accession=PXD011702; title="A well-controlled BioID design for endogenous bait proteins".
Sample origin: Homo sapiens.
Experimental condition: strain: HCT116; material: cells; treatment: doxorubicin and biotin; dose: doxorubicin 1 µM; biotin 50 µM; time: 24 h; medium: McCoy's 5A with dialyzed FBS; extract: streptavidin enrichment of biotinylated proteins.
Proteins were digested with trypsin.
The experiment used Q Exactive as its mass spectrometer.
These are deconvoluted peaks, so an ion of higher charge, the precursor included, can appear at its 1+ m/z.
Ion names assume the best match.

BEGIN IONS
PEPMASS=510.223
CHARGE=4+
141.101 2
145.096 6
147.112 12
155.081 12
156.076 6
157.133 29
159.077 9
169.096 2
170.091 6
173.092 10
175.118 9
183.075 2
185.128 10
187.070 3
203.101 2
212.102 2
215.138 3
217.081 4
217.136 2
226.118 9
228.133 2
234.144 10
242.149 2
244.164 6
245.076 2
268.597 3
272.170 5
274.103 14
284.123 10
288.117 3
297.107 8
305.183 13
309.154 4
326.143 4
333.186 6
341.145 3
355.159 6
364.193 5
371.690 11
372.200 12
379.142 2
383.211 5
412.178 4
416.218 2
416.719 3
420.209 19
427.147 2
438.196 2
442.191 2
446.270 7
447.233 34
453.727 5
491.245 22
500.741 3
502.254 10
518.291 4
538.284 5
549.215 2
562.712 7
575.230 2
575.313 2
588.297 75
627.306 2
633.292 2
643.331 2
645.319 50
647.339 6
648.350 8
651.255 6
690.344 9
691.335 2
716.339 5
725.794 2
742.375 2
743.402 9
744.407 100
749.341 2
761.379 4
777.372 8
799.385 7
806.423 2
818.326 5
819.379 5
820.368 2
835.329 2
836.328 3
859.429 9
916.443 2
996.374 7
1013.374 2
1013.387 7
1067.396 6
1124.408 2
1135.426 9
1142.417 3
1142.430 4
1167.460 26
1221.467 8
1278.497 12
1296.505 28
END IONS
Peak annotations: [(145.096, "a2"), (147.112, "y1"), (155.081, "b2-18"), (173.092, "b2"), (212.102, "int. GPG"), (226.118, "int. GAP"), (234.144, "y2"), (274.103, "int. DAS"), (284.123, "int. PAD"), (305.183, "y3"), (309.154, "int. PGPG"), (341.145, "int. GPAD"), (355.159, "int. PADA"), (371.690, "y8^2"), (420.209, "y4"), (438.196, "int. PGPAD"), (442.191, "int. PADAS"), (491.245, "y5"), (562.712, "b9-18^2"), (588.297, "y6"), (627.306, "y7-18"), (645.319, "y7"), (725.794, "b13^2"), (742.375, "y8"), (799.385, "y9"), (996.374, "b7-18"), (1142.430, "b9"), (1221.467, "b10-18"), (1278.497, "b11-18"), (1296.505, "b11")]
Possible sequences:
1) ATC[+305.0682]APQHGAPGPGPADASK (0.70)
Neutral mass: 2036.863 Da